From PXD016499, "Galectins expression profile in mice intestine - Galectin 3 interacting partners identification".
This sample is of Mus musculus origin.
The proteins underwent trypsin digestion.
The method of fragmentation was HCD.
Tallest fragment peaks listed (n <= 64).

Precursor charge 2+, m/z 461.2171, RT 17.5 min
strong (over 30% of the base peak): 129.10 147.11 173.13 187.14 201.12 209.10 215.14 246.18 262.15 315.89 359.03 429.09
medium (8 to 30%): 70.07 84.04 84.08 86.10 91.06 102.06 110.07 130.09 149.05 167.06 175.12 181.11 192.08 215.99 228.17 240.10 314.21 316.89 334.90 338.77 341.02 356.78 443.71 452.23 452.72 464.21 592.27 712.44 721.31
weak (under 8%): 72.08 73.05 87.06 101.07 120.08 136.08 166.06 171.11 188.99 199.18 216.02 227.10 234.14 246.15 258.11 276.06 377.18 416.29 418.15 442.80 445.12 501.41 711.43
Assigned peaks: y1 +R (175.12), y2 +S (262.15), y3 +N(+0.98) (377.18), y4 +S (464.21), y5 +Q (592.27), y6 +E (721.31), b2 +SL (201.12), a2 (173.13), Imm-E-H2O (84.04), Imm-L/I (86.10), Imm-Q (101.07), Imm-E (102.06)
Leading candidate: SLEQSN(+0.98)SR
Chance of being right: 90%
Modifications: deamidation on N6; Chemical formula: C35H60N12O17; Calculated mass: 920.4199 Da; Bonds covered: 6 of 7; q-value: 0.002; Protein's organism: Mus musculus; Neutral mass: 920.420 Da